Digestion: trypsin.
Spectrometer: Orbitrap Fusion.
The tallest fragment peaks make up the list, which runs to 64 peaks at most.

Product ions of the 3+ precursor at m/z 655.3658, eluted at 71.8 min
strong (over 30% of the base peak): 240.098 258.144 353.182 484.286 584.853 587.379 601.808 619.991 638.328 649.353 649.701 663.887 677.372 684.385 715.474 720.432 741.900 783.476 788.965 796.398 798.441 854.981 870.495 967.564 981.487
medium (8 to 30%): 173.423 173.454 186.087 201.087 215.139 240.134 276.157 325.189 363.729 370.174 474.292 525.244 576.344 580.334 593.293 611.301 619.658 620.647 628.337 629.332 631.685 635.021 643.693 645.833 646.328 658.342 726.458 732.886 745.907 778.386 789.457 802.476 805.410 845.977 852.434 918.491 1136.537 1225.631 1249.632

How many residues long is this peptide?
Length: 18 residues.

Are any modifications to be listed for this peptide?
No, there is none to report.

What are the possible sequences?
  ANTTHIGTPENIKIVVEK [99%]

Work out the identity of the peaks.
186.09 is b2, 258.14 is y2-18, 276.16 is y2, 370.17 is b4-18, 474.29 is y4, 525.24 is b5, 576.34 is y10-17^2, 584.85 is y10^2, 587.38 is y5, 631.69 is y17^3, 638.33 is b6, 663.89 is y12^2, 715.47 is y6, 720.43 is y13^2, 745.91 is b14^2, 778.39 is b8-18, 788.97 is y14^2, 796.40 is b8, 1136.54 is b11, 1249.63 is b12